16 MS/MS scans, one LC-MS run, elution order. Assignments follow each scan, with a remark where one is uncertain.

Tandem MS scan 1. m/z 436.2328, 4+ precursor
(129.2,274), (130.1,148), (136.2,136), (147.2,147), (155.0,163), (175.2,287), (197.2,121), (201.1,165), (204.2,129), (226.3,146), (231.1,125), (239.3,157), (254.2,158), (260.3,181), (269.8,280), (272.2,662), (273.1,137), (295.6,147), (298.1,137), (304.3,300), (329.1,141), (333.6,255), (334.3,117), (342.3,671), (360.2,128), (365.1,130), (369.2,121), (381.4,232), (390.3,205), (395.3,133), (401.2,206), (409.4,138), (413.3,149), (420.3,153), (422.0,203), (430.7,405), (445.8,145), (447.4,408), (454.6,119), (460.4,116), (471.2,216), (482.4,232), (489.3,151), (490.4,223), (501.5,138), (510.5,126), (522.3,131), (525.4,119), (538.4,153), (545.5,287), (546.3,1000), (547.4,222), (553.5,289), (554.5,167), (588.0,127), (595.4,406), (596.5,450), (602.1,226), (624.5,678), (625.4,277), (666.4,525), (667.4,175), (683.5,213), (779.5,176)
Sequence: (cam)-KHQALQAEIAGHEPR (40%); KH(cam)QALQAEIAGHEPR (30%); none of these (30%)
The site of the modification is ambiguous.
Fragment matches under the best match: y2 = 272.2 | y6 = 666.4 | y5 = 595.4 | y1 = 175.2 | b8 2+ = 482.4 | y9 2+ = 490.4 | y3 = 401.2 | y7 2+ = 390.3 | y7 = 779.5 | y6 isotope = 667.4 | y2-H2O = 254.2 | y4 = 538.4 | b3 2+ = 226.3 | b4 = 522.3

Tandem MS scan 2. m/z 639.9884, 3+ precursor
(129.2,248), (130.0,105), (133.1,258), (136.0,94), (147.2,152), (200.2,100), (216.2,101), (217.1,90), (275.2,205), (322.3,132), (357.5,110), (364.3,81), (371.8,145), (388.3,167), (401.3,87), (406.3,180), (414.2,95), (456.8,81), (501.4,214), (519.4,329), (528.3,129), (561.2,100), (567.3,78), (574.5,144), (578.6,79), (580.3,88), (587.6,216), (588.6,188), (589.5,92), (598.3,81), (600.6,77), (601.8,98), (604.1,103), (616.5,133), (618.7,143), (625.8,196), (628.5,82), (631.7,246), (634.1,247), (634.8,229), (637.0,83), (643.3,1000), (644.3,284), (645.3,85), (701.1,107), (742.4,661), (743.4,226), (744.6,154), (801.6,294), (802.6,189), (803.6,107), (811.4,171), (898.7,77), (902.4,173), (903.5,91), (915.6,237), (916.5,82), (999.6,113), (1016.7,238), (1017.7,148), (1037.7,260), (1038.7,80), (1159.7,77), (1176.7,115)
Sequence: (carb)-DRVNDVC(cam)TNGQDLIKK (85%); none of these (15%)
Mods: carbamylation on the N-terminus and carbamidomethylation on C7
Precursor mass error: +3.1 ppm
Fragment matches: b5 = 643.3 | b6 = 742.4 | y7 = 801.6 | b5 isotope = 644.3 | y1-H2O = 129.2 | precursor-H2O 3+ = 634.1 | y9 = 1016.7 | y8 = 915.6 | b6 isotope = 743.4 | y15 3+ or b10 2+ = 587.6 | y4 = 501.4 | y2 = 275.2 | b7 = 902.4 | y3 = 388.3 | y1 = 147.2 | y9 isotope = 1017.7 | b6 2+ = 371.8 | y5 = 616.5 | b5 2+ = 322.3 | b4 = 528.3 | y10 = 1176.7 | y9-NH3 = 999.6 | b3 = 414.2 | b7 isotope = 903.5 | y7 2+ = 401.3 | y8 isotope = 916.5 | y10-NH3 = 1159.7 | y8-NH3 = 898.7

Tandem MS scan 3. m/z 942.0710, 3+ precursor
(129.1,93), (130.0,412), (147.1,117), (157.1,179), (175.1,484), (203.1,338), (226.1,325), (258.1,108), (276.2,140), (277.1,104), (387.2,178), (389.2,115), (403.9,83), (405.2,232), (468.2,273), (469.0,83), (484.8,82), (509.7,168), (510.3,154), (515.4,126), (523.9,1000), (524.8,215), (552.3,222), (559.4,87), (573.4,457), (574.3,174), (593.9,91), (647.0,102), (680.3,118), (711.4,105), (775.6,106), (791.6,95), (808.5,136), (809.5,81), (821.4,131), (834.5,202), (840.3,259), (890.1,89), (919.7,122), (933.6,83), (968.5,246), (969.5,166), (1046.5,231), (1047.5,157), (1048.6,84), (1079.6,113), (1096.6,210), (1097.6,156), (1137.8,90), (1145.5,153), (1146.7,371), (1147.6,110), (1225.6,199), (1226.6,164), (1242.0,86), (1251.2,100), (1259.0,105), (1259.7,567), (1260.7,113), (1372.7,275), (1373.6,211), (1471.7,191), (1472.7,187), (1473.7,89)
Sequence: TTPQYMEGM(cam)EQVFEQC(cam)QQFEEK (30%); TTPQYM(cam)EGMEQVFEQC(cam)QQFEEK (20%); TTPQYMEGME(cam)QVFEQC(cam)QQFEEK (10%); TTPQYME(cam)GMEQVFEQC(cam)QQFEEK (5%); none of these (35%)
The site of the modification is ambiguous.
Fragment matches under the best match: a2 = 175.1 | b5-H2O = 573.4 | b2 or y3 2+ = 203.1 | y10 = 1372.7 | y7 = 968.5 | y3 = 405.2 | y4 = 552.3 | y10 isotope = 1373.6 | y8 or b9 = 1096.6 | b7-NH3 = 834.5 | y9 or b10 = 1225.6 | y11 = 1471.7 | y11 isotope = 1472.7 | y3-H2O = 387.2 | y7 isotope = 969.5 | y2 = 276.2 | y6 = 808.5 | y5 = 680.3 | y1 = 147.1 | b13-H2O 2+ or y12-H2O 2+ = 791.6 | y7 2+ = 484.8 | y6 isotope = 809.5

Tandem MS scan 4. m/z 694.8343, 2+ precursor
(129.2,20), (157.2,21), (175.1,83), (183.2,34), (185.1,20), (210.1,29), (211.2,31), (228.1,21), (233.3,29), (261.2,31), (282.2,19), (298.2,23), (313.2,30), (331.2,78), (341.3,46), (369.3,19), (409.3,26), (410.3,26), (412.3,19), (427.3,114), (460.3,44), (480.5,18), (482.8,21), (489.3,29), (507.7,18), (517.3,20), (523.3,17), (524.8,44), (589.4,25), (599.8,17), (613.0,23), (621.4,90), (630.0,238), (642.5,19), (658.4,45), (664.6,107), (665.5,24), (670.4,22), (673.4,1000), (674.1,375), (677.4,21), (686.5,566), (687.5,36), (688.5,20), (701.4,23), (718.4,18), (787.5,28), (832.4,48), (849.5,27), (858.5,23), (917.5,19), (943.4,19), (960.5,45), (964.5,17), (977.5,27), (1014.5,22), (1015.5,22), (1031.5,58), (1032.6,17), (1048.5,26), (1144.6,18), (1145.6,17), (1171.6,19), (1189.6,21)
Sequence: (carb)-SPLAQMEEERR (90%)
Mods: carbamylation on the N-terminus
Precursor mass error: +1.9 ppm
Fragment matches: y10 2+ = 630.0 | y1 = 175.1 | y2 = 331.2 | y8-NH3 = 1031.5 | y6-NH3 = 832.4 | b3 = 341.3 | y7-NH3 = 960.5 | y8 2+ = 524.8 | y3 = 460.3 | b2-H2O = 210.1 | y7 2+ = 489.3 | y6 = 849.5 | y7 = 977.5 | y8 = 1048.5 | y4 = 589.4 | y5-NH3 = 701.4 | b2 = 228.1 | y1-H2O = 157.2 | y8-NH3 isotope = 1032.6

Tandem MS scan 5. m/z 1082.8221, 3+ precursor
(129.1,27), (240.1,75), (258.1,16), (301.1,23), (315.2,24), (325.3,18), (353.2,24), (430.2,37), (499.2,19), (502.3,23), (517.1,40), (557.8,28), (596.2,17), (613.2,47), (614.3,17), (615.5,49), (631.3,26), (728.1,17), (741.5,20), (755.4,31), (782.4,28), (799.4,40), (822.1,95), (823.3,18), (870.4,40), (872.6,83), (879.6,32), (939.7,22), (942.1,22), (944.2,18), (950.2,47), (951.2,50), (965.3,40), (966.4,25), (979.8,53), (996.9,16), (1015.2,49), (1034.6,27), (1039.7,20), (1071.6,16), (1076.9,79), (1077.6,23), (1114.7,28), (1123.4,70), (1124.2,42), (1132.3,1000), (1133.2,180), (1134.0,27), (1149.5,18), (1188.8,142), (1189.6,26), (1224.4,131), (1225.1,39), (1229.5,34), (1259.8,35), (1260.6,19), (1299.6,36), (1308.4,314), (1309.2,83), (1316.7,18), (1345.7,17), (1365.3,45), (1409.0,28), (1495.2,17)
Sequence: (carb)-SQGDSNPAAIPHAAEDIQGDDRWMSQHNR (80%); none of these (20%)
Fragment matches: y19 2+ = 1132.3 | y23 2+ = 1308.4 | y20 2+ = 1188.8 | y21 2+ = 1224.4 | y13 2+ = 822.1 | y23 3+ = 872.6 | precursor-H2O 3+ = 1076.9 | y16 2+ = 979.8 | y17 2+ = 1015.2 | y9 2+ = 615.5 | y24 2+ = 1365.3 | y14-H2O 2+ = 870.4 | y22 2+ = 1259.8 | y9 = 1229.5 | y14 2+ = 879.6 | y8 2+ = 557.8 | y25 2+ = 1409.0 | y8 = 1114.7 | b8-H2O = 782.4

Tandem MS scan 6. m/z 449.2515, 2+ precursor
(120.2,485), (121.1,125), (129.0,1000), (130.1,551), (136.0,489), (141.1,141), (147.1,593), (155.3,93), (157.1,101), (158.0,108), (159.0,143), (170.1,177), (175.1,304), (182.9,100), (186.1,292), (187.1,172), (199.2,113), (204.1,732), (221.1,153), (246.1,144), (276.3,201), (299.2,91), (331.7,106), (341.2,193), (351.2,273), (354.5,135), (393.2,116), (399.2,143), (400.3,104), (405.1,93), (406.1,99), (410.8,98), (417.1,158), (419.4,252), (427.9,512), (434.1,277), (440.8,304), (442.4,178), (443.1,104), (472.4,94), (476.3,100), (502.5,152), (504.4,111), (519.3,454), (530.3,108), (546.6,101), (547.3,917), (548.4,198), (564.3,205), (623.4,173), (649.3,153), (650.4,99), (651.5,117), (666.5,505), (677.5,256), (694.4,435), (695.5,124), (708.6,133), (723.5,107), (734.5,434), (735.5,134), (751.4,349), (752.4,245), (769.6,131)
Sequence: (carb)-RFSLFGK (65%); none of these (35%)
Fragment matches: y1-H2O = 129.0 | b4 = 547.3 | y2 = 204.1 | y1 = 147.1 | Imm-F = 120.2 | b5 = 694.4 | b6 = 751.4 | y2-H2O = 186.1 | b3 = 434.1 | y3 = 351.2 | y5 2+ = 276.3 | b4 isotope = 548.4 | b3-NH3 = 417.1 | b5 isotope = 695.5 | b4-NH3 = 530.3

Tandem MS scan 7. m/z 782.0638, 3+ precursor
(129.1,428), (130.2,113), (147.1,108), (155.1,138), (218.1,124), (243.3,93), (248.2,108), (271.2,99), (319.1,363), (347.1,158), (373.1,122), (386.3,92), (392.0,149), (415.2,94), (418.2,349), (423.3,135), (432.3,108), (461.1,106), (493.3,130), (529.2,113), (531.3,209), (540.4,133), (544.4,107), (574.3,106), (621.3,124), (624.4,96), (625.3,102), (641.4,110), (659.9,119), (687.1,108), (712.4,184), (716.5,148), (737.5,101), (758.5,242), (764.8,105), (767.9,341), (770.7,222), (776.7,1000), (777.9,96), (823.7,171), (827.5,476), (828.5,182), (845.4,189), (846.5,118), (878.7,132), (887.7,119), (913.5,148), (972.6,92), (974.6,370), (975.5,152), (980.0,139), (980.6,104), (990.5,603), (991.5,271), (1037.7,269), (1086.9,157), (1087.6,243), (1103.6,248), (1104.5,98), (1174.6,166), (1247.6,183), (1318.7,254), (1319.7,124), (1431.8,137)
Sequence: K(carb)VDGQQTIIAC(cam)IESHQFQAK (45%); (carb)-KVDGQQTIIAC(cam)IESHQFQAK (40%); none of these (15%)
The site of the modification is ambiguous.
Fragment matches under the best match: y7-H2O = 827.5 | y1-H2O = 129.1 | y8 = 974.6 | y18 2+ = 1037.7 | y11 = 1318.7 | y9 = 1087.6 | y6 = 758.5 | y7 = 845.4 | y10 = 1247.6 | y7-H2O isotope = 828.5 | y14 2+ = 823.7 | y8 isotope = 975.5 | b8 = 913.5 | y12 2+ = 716.5 | y17 2+ = 980.0 | y12 = 1431.8 | y7 2+ = 423.3 | b10-H2O 2+ = 540.4 | y4 = 493.3 | y11 isotope = 1319.7 | y5 = 621.3 | y2 = 218.1 | y11 2+ = 659.9 | y15 2+ = 887.7 | y7 isotope = 846.5 | y1 = 147.1 | y9 2+ = 544.4 | b2 = 271.2 | y10 2+ = 624.4 | a4 = 415.2 | a2 = 243.3 | b3 = 386.3

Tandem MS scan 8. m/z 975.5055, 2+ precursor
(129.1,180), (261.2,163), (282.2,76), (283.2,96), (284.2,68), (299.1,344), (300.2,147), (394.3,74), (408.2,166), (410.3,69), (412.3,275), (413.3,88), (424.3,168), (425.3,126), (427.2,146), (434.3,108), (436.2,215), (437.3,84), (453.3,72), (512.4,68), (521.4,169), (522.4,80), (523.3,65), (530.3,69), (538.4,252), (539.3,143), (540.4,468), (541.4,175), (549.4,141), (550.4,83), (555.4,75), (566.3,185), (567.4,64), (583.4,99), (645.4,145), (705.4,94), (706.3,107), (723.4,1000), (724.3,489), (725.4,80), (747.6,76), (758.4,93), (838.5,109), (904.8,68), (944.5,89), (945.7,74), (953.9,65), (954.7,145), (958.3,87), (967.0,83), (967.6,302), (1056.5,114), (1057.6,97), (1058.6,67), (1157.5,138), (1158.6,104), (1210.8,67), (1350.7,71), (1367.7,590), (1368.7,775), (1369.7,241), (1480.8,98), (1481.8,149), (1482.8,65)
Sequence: K(carb)QGLLPLTFADPSDYNK (45%); (carb)-KQGLLPLTFADPSDYNK (30%); none of these (25%)
The site of the modification is ambiguous.
Fragment matches under the best match: y6 = 723.4 | y12 = 1367.7 | y6 isotope = 724.3 | b5-NH3 = 566.3 | y1-H2O = 129.1 | b9 2+ or y4-H2O = 521.4 | y3 = 424.3 | y2 = 261.2 | y4 = 539.3 | y10 = 1157.5 | y9 = 1056.5 | y7 = 838.5 | y6-NH3 = 706.3 | y10 isotope = 1158.6 | b5 = 583.4 | y13 = 1480.8 | y9 isotope = 1057.6 | b2-NH3 = 283.2 | y6-H2O = 705.4 | b2-H2O = 282.2 | a5 = 555.4 | b4-NH3 = 453.3 | y12-NH3 = 1350.7 | b9-H2O 2+ = 512.4 | b11-NH3 = 1210.8 | b5-NH3 isotope = 567.4

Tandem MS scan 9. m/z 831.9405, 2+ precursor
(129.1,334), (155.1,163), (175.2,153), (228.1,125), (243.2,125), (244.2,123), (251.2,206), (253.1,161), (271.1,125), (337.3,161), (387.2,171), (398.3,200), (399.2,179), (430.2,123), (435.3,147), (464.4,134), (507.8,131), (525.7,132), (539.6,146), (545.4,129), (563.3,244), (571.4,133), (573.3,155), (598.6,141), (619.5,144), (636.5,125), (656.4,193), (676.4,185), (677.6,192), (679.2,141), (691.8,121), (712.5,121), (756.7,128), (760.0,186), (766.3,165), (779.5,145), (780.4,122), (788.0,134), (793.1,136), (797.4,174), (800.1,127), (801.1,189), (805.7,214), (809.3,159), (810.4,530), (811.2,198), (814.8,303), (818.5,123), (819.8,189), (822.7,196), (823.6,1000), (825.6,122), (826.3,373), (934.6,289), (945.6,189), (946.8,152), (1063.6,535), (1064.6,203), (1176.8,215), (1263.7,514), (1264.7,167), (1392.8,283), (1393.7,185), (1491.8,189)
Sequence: (carb)-KVESLEEEIQFLR (80%); K(carb)VESLEEEIQFLR (10%); none of these (10%)
The site of the modification is ambiguous.
Fragment matches under the best match: y8 = 1063.6 | y10 = 1263.7 | y7 = 934.6 | y11 = 1392.8 | y4 = 563.3 | y9 = 1176.8 | y6 = 805.7 | y8 isotope = 1064.6 | y12 = 1491.8 | y5 = 676.4 | y11 isotope = 1393.7 | y10 isotope = 1264.7 | y1 = 175.2 | y3 = 435.3 | y4-H2O = 545.4 | a2 = 243.2 | b2 = 271.1 | b6-NH3 = 712.5

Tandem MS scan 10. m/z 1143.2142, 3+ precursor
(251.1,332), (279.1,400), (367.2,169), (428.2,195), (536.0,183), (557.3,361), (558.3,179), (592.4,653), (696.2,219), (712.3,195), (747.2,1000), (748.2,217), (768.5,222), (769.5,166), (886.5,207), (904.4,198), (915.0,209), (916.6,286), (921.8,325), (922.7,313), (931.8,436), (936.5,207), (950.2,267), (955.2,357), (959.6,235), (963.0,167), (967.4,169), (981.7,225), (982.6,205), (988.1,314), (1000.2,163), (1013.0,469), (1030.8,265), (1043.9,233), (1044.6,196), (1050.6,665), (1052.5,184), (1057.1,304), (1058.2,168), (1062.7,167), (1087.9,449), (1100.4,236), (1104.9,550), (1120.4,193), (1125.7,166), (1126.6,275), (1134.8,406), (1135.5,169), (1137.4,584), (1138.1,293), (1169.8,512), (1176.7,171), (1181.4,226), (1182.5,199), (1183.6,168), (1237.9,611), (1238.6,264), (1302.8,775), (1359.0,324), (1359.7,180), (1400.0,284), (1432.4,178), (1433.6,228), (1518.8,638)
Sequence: DYLGDFIEHYAQ(deam)LGPSQPPDLAQAQDEPRR (60%); DYLGDFIEHYAQLGPSQ(deam)PPDLAQAQDEPRR (20%); none of these (20%)
The site of the modification is ambiguous.
Fragment matches under the best match: y13 2+ = 747.2 | y23 2+ = 1302.8 | y28 3+ = 1050.6 | y10 2+ = 592.4 | y27 2+ = 1518.8 | y22 2+ = 1237.9 | precursor-H2O 3+ = 1137.4 | y29 3+ = 1104.9 | y21 2+ = 1169.8 | y27 3+ = 1013.0 | y20 2+ = 1087.9 | y17 2+ = 931.8 | b2 = 279.1 | y4 = 557.3 | a2 = 251.1 | y24 2+ = 1359.0 | y18 2+ = 988.1 | b17-H2O 2+ = 959.6 | b16 2+ = 904.4 | y3 = 428.2 | y19 2+ or y9-H2O = 1052.5 | y9 2+ = 536.0 | y4 isotope = 558.3

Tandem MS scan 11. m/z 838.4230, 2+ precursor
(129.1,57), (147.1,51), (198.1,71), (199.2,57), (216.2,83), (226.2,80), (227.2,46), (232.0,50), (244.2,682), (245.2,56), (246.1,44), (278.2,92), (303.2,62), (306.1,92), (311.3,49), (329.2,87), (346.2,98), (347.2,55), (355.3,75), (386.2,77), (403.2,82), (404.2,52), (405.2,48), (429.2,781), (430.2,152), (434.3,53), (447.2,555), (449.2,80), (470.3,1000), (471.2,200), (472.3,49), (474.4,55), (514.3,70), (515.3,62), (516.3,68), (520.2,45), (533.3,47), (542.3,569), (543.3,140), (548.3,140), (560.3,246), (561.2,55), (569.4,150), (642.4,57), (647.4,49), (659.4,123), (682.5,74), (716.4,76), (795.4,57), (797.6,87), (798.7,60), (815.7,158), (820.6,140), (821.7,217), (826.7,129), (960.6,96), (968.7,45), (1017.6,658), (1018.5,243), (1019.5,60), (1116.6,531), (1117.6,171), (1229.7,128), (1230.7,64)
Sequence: (carb)-GMNTLVGYDLVPEPK (85%); none of these (15%)
Mods: carbamylation on the N-terminus
Precursor mass error: +1.6 ppm
Fragment matches: y4 = 470.3 | b4-H2O = 429.2 | y2 = 244.2 | y9 = 1017.6 | b5-H2O = 542.3 | b4 = 447.2 | y10 = 1116.6 | b5 = 560.3 | y9 isotope = 1018.5 | y4 isotope = 471.2 | y10 isotope = 1117.6 | y5 = 569.4 | y11 = 1229.7 | b6 = 659.4 | b3 = 346.2 | y8 = 960.6 | y7 = 797.6 | b3-NH3 = 329.2 | y2-H2O = 226.2 | b7 = 716.4 | y3-H2O = 355.3 | y6 = 682.5 | y11 isotope = 1230.7 | y1-H2O = 129.1 | b6-NH3 = 642.4 | b5 isotope = 561.2 | y1 = 147.1 | b2 = 232.0

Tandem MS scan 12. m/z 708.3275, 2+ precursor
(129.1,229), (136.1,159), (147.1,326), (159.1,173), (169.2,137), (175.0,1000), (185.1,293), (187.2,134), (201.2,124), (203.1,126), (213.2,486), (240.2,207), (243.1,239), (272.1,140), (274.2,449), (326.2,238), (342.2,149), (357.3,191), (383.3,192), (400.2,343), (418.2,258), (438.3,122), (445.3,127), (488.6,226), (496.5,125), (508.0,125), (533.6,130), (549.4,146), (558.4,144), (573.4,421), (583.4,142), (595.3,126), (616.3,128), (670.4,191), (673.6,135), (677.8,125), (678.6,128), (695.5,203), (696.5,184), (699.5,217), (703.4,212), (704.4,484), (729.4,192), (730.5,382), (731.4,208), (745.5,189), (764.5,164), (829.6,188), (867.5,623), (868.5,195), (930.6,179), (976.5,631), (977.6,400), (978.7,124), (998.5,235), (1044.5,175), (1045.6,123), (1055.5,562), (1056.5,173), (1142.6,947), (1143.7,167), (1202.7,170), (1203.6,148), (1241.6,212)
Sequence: (carb)-MVSGMYMGELVR (85%); none of these (15%)
Mods: carbamylation on the N-terminus
Precursor mass error: -0.2 ppm
Fragment matches: b1 = 175.0 | y10 = 1142.6 | y7 = 867.5 | y9 = 1055.5 | y6 = 704.4 | y2 or b2 = 274.2 | y5 = 573.4 | b4-H2O = 400.2 | a1 = 147.1 | b4 = 418.2 | y8 = 998.5 | precursor-H2O 2+ = 699.5 | y11 = 1241.6 | y7 isotope = 868.5 | y9 isotope = 1056.5 | y10 isotope = 1143.7 | Imm-Y = 136.1 | b5 = 549.4

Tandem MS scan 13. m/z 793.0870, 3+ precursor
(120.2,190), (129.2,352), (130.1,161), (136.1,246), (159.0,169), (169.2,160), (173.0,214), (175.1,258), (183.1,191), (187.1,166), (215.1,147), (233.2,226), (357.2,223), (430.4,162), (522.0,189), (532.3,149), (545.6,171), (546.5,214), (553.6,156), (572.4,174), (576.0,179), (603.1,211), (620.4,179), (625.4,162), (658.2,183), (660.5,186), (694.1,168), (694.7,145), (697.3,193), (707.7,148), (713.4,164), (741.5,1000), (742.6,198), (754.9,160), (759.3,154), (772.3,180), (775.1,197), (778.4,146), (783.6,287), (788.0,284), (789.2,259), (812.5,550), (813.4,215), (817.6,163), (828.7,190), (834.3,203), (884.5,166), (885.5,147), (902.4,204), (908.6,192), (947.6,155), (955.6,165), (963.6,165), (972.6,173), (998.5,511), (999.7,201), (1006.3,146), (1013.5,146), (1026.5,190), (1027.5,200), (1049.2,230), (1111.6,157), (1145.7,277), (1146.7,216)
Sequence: (carb)-ESKKEDLVFIFWAPESAPLK (30%); none of these (70%)
Fragment matches: y7 = 741.5 | y8 = 812.5 | y9 = 998.5 | y1-H2O = 129.2 | b12 2+ = 783.6 | y10 = 1145.7 | y3 = 357.2 | y10 isotope = 1146.7 | y8 isotope = 813.4 | b1 = 173.0 | y7 isotope = 742.6 | Imm-F = 120.2 | b8 = 972.6 | Imm-W = 159.0

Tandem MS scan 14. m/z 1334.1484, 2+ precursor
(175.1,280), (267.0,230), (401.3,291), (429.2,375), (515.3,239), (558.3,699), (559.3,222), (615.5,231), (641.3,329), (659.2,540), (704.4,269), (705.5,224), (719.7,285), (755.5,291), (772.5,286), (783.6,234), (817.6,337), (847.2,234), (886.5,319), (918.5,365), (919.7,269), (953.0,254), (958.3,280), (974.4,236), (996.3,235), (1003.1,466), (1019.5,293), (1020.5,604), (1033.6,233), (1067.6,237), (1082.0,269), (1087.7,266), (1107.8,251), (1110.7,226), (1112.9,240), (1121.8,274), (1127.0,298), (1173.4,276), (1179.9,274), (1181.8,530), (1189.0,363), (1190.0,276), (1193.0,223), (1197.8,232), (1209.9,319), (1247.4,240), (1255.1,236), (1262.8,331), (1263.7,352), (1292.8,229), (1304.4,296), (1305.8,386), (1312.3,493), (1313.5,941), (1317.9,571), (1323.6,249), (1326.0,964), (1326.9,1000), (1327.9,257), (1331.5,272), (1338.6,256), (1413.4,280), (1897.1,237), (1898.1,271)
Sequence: (carb)-TFHETLNC(cam)C(cam)GSNALTTLTTTILR (85%); none of these (15%)
Mods: carbamylation on the N-terminus, carbamidomethylation on C8 and carbamidomethylation on C9
Precursor mass error: +1.1 ppm
Fragment matches: precursor-NH3 2+ = 1326.0 | b4 = 558.3 | y12 = 1317.9 | b5 = 659.2 | b3 = 429.2 | y8 = 918.5 | y21 2+ = 1189.0 | b10 = 1263.7 | y7 = 817.6 | b5-H2O = 641.3 | b7 = 886.5 | y9 = 1019.5 | y3 or a3 = 401.3 | b6 = 772.5 | y1 = 175.1 | y8 isotope = 919.7 | y6 = 704.4 | b22 2+ = 1247.4 | y18-H2O 2+ = 996.3 | b4 isotope = 559.3

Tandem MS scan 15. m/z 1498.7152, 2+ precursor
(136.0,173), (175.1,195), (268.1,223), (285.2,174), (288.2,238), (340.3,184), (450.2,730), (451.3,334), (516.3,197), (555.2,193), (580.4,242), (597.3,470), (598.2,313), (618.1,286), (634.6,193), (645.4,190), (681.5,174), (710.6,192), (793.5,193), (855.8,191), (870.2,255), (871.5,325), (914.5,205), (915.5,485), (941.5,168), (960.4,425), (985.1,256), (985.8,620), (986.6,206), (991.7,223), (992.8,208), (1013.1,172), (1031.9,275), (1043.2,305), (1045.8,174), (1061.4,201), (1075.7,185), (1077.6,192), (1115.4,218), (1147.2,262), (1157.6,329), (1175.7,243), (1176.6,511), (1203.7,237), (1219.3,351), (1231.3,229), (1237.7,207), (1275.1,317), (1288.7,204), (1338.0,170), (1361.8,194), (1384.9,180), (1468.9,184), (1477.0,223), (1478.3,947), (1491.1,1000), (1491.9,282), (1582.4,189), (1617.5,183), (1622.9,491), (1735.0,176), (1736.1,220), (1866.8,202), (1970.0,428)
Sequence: (carb)-NYEFMWNPHLGYILTC(cam)PSNLGTGLR (35%); none of these (65%)
Fragment matches: b3 = 450.2 | b4 = 597.3 | y11-H2O = 1157.6 | y18 2+ = 985.1 | y11 = 1175.7 | b4-NH3 = 580.4 | y2 = 288.2 | y16 isotope = 1736.1 | y9 = 914.5 | y12 = 1288.7 | y1 = 175.1 | y16 = 1735.0 | Imm-Y = 136.0

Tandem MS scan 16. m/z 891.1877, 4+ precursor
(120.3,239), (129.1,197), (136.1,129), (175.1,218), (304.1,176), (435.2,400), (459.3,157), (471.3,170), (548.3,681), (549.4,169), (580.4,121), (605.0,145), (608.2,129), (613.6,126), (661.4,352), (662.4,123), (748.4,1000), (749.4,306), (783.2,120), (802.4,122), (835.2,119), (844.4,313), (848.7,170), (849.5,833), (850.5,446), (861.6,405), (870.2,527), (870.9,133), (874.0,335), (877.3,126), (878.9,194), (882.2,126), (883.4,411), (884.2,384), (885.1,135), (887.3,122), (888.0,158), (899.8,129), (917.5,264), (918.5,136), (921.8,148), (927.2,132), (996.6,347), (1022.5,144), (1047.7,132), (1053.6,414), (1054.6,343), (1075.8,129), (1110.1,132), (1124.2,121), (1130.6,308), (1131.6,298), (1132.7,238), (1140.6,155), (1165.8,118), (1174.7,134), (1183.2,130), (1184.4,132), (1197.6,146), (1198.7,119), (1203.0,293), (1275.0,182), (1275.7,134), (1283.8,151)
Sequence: (carb)-KLADQC(cam)TGLQGFLVFHSFGGGTGSGFTSLLMER (40%); none of these (60%)
Fragment matches: y6 = 748.4 | y7 = 849.5 | y4 = 548.3 | y7 isotope = 850.5 | y9 = 1053.6 | b15 2+ = 861.6 | y3 = 435.2 | y5 = 661.4 | y8 = 996.6 | y9 isotope = 1054.6 | y6 isotope = 749.4 | b8 = 917.5 | y1 = 175.1 | y2 = 304.1 | b4 = 471.3 | y4 isotope = 549.4 | b8 2+ = 459.3 | y10 = 1140.6 | b25 2+ = 1283.8 | y11 = 1197.6 | b8 isotope = 918.5 | b22 2+ = 1183.2 | b19 2+ = 1075.8 | y5 isotope = 662.4 | y23 3+ or b23-H2O 3+ = 802.4 | y22 3+ or b22-H2O 3+ = 783.2 | y11 isotope = 1198.7

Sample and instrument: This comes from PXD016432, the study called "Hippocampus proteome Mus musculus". Origin (species): Mus musculus. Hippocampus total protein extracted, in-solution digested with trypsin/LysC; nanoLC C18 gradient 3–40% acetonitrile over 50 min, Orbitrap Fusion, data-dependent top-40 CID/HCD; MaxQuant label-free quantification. Proteolytic enzyme: trypsin. Setup: Orbitrap Fusion ETD, HCD. Fragment masses are of low resolution, good to about 0.5 m/z.